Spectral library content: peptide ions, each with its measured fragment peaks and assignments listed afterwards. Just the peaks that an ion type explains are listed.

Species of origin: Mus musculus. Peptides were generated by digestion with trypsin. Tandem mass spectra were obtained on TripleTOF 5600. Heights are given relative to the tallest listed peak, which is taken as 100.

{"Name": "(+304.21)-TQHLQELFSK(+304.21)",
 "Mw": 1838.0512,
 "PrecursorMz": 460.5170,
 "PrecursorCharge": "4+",
 "mz": [110.071,305.216,336.194,451.319,534.321,671.381],
 "abundance": [100,45,34,69,68,28],
 "annotation": ["imm H","whole tag","b3^2","y1","b2","b3"]}
Est. probability: 0.98

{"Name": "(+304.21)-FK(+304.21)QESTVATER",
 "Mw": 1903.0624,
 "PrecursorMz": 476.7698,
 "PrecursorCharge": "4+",
 "mz": [158.092,175.118,287.135,304.160,405.210,424.285,452.279,458.239,575.313,676.368,763.393,884.580,892.443,984.635,1012.631,1311.750],
 "abundance": [18,98,30,27,64,31,100,22,81,66,46,96,24,21,41,23],
 "annotation": ["y1-NH3","y1","y2-NH3","y2","y3","a1","b1","y4-H2O","y5","y6","y7","b2","y8","a3","b3","b6-H2O"]}
Est. probability: 0.99

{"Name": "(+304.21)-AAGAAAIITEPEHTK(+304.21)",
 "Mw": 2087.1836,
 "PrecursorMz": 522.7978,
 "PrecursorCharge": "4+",
 "mz": [110.071,376.243,447.282,451.324,504.306,552.364,575.339,646.378,671.411,717.414,915.534],
 "abundance": [100,63,37,37,82,47,72,79,23,62,44],
 "annotation": ["imm H","b1","b2","y1","b3","y2","b4","b5","y3-H2O","b6","y5"]}
Est. probability: 0.90